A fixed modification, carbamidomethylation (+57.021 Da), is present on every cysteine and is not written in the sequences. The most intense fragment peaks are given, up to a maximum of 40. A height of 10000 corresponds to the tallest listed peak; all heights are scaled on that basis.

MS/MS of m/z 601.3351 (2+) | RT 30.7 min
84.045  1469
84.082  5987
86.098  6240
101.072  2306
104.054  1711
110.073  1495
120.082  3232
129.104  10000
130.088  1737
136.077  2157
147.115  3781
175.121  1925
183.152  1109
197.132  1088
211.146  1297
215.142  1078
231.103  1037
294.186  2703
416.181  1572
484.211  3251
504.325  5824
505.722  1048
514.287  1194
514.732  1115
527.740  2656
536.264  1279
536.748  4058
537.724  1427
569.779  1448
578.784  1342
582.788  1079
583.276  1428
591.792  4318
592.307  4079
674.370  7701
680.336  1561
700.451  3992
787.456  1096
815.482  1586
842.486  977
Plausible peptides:
#1 EEKDPVPLFK, probability 99%
PTMs: none
Elemental formula: C56H88N12O17
Calculated mass: 1200.6390 Da
Error: +13.8 ppm
Cleavages seen: 5 of 9
Measured neutral mass: 1200.656 Da
Residues the ladder does not order: E1-K3, P5-V6, P7-L8
Assignments:
129.104 → y(1)-H2O
86.098 → L/I immonium
84.082 → K-NH3 immonium
504.325 → y(4)
700.451 → y(6)
147.115 → y(1)
484.211 → b(4)-H2O
120.082 → F immonium
294.186 → y(2)
130.088 → y(1)-NH3
815.482 → y(7)
680.336 → b(6)-H2O
84.045 → E-H2O immonium
231.103 → a(2)

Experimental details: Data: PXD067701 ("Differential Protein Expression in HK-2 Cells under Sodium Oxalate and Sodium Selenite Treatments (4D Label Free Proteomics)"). Origin (species): Homo sapiens. Sample conditions: strain: HK-2; material: cells. The peptides come from proteins digested with trypsin. Spectra from Q Exactive, fragmentation method HCD.